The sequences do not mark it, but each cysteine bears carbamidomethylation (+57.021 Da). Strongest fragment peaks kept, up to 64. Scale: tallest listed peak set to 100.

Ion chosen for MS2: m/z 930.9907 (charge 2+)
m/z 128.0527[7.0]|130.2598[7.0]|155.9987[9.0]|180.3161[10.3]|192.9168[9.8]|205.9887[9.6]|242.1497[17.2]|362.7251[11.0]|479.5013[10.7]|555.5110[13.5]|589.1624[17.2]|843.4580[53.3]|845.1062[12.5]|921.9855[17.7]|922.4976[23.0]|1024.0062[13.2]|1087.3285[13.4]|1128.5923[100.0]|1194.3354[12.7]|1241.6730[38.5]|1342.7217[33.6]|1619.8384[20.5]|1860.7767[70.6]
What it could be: {"QLNYTIGEVPISFVDR[+10.0083]": "good"}
Modifications: a heavy SILAC label on R16
Calculated monoisotopic mass: 1859.9657 Da
Error: +0.6 ppm
Matched intensity: 53%
Backbone bonds with an ion: 5 of 15
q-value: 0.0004
Protein: Dolichol-phosphate mannosyltransferase subunit 1 (DPM1, O60762)
Protein positions: 219-234
Taxon: Homo sapiens
Order not fixed by the main ion series: Q1-L2, N3-Y4, G7-V9, P10-R16
What each peak is:
- 242.1497: b2+
- 843.4580: y7+
- 921.9855: prec-H2O++
- 1128.5923: y10+
- 1241.6730: y11+
- 1342.7217: y12+
- 1619.8384: y14+

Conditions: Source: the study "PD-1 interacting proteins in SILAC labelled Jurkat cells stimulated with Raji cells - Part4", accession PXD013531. The biological material was derived from Homo sapiens. Recorded for this sample: strain: Jurkat T cells with heavy-labelled Raji B cells; material: PD-1-OST affinity-purified complexes from cell lysate; extract: Strep-Tactin affinity purification. The digest was prepared with trypsin. Source instrument: Orbitrap Fusion Lumos. Charge deconvolution was applied to those fragments whose charge was readable.